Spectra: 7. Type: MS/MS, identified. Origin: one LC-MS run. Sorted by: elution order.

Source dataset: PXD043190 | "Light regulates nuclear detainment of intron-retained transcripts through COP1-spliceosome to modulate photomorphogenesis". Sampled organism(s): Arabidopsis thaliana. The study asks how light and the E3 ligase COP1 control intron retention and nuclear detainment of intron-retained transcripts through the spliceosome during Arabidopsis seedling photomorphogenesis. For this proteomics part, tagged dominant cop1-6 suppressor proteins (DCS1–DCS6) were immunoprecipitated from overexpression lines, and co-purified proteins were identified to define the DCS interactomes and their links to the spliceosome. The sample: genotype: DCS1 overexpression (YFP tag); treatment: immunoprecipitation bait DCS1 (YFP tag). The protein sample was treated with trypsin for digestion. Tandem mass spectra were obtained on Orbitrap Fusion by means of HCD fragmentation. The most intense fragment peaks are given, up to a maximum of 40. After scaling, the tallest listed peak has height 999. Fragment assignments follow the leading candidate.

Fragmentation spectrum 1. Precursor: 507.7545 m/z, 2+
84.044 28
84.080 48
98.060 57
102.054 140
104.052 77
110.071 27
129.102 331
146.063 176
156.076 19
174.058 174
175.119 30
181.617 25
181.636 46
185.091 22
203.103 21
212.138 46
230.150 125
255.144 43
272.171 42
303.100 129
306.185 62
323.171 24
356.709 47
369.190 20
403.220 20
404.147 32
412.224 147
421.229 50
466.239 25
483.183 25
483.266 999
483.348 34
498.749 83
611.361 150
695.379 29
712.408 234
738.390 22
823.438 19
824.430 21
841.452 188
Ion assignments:
- 175.119: y1+ +R
- 272.171: y2+ +P
- 483.266: y4+ +PN
- 611.361: y5+ +K
- 306.185: y5++
- 712.408: y6+ +T
- 356.709: y6++
- 841.452: y7+ +E
- 421.229: y7++
- 174.058: b1+ +(ac)-M
- 303.100: b2+ +E
- 404.147: b3+ +T
- 255.144: y2-NH3+
- 369.190: y3-NH3+
- 466.239: y4-NH3+
- 695.379: y6-NH3+
- 823.438: y7-H2O+
- 824.430: y7-NH3+
- 412.224: y7-H2O++
- 146.063: a1+
- 498.749: precursor-H2O++
- 212.138: int. TK-H2O
- 230.150: int. TK
- 84.044: immonium E-H2O
- 84.080: immonium K-NH3
- 102.054: immonium E
- 104.052: immonium M
First choice: (ac)-METKPNPR (0.99)

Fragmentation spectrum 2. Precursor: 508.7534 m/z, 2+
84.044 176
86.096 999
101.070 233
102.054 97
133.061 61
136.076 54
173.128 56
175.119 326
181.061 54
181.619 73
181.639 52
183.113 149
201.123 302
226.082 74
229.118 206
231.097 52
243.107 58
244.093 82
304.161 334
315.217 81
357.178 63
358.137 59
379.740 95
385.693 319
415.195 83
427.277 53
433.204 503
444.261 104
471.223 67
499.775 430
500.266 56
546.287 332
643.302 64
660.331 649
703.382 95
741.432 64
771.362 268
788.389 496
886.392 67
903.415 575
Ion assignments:
- 175.119: y1+ +R
- 304.161: y2+ +E
- 433.204: y3+ +E
- 546.287: y4+ +I
- 660.331: y5+ +N
- 788.389: y6+ +Q
- 903.415: y7+ +D
- 229.118: b2+ +LD
- 357.178: b3+ +Q
- 471.223: b4+ +N
- 415.195: y3-H2O+
- 643.302: y5-NH3+
- 771.362: y6-NH3+
- 385.693: y6-H2O++
- 886.392: y7-NH3+
- 201.123: a2+
- 243.107: int. QN
- 244.093: int. DQ
- 358.137: int. DQN
- 84.044: immonium E-H2O
- 86.096: immonium L/I
- 101.070: immonium Q
- 102.054: immonium E
First choice: LDQNIEER (0.99)

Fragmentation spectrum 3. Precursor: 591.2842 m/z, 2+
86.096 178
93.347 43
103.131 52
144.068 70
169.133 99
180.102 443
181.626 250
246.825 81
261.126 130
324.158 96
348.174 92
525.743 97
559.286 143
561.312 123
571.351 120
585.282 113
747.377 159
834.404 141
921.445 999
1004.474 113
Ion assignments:
- 561.312: y4+
- 747.377: y6+ +GE
- 834.404: y7+ +S
- 921.445: y8+ +S
- 261.126: b2+ +IM(ox)
- 1004.474: y9-CH4SO+
- 525.743: y9-H2O++
- 559.286: precursor-CH4SO++
- 86.096: immonium L/I
First choice: IM(ox)SSGEWVTR (0.90)

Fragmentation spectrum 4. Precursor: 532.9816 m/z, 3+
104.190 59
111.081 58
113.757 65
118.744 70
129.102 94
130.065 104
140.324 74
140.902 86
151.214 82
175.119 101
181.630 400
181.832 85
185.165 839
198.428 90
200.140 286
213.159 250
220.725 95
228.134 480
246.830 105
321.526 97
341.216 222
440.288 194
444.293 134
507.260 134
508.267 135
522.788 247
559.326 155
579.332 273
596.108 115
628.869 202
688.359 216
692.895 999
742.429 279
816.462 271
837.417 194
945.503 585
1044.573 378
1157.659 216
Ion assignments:
- 175.119: y1+ +R
- 444.293: y4+ +AVV
- 559.326: y5+ +D
- 688.359: y6+ +E
- 816.462: y7+ +K
- 945.503: y8+ +E
- 1044.573: y9+ +V
- 522.788: y9++
- 1157.659: y10+ +L
- 579.332: y10++
- 628.869: y11++ +V
- 692.895: y13++ +GA
- 742.429: y14++ +V
- 213.159: b2+ +IV
- 341.216: b4+ +GA
- 440.288: b5+ +V
- 185.165: a2+
- 228.134: int. VGA
First choice: IVGAVLVEKEDAVVR (0.99)

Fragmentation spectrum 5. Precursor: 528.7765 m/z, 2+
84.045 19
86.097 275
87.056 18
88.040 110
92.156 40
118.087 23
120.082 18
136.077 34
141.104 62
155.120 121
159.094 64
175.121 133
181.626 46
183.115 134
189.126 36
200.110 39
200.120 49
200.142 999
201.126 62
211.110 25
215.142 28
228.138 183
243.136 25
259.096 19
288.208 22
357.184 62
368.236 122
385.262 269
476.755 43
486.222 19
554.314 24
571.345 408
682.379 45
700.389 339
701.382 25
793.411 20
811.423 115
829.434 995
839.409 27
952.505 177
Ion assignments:
- 175.121: y1+ +R
- 288.208: y2+ +L
- 385.262: y3+ +P
- 571.345: y4+ +W
- 700.389: y5+ +E
- 829.434: y6+ +E
- 228.138: b2+ +NI
- 357.184: b3+ +E
- 486.222: b4+ +E
- 368.236: y3-NH3+
- 554.314: y4-NH3+
- 682.379: y5-H2O+
- 811.423: y6-H2O+
- 211.110: b2-NH3+
- 87.056: a1+
- 200.142: a2+
- 215.142: int. IE-CO
- 243.136: int. IE
- 259.096: int. EE
- 84.045: immonium E-H2O
- 86.097: immonium L/I
- 159.094: immonium W
First choice: NIEEWPLR (0.99)

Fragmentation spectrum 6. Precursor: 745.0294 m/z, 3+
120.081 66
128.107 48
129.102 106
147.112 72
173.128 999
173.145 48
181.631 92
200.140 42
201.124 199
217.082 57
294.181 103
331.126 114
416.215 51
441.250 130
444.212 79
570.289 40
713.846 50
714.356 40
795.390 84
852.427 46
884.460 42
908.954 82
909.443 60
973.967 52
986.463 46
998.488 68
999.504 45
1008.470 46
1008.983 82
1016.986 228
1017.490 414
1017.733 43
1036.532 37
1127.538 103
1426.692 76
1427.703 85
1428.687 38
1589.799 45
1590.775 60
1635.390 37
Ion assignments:
- 147.112: y1+ +K
- 294.181: y2+ +F
- 441.250: y3+ +F
- 570.289: y4+ +E
- 884.460: y7+ +SNL
- 998.488: y8+ +N
- 1127.538: y9+ +E
- 1426.692: y12+ +GNK
- 713.846: y12++
- 795.390: y13++ +Y
- 908.954: y15++ +NL
- 1016.986: y17++ +SE
- 201.124: b2+ +TV
- 129.102: y1-H2O+
- 1008.470: y17-NH3++
- 173.128: a2+
- 217.082: int. SE
- 331.126: int. SEN
- 444.212: int. SENL
- 120.081: immonium F
- 1017.490: y17++ M+1
- 1427.703: y12+ M+1
First choice: TVSENLYGNKENSNLEFFK (0.99)

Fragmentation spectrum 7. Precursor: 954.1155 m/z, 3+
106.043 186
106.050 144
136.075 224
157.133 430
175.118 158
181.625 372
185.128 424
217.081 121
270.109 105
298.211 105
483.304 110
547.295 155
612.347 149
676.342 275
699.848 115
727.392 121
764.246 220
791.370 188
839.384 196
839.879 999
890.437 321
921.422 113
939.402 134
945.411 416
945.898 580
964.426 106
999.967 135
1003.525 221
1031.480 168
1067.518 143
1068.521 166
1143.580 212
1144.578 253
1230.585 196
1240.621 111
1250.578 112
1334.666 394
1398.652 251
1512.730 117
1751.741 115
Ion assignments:
- 547.295: y4+
- 676.342: y5+ +E
- 791.370: y6+ +D
- 1067.518: y8+ +LY
- 1230.585: y9+ +Y
- 1398.652: y11+ +PA
- 699.848: y11++
- 1512.730: y12+ +N
- 1031.480: y17++
- 185.128: b2+ +AL
- 298.211: b3+ +L
- 483.304: y4-CH4SO+
- 612.347: y5-CH4SO+
- 890.437: y7-CH4SO+
- 1334.666: y11-CH4SO+
- 1068.521: b11-H2O+
- 157.133: a2+
- 136.075: immonium Y
First choice: ALLGEDSLASEFDNPAYLYDEPM(ox)RK (0.90)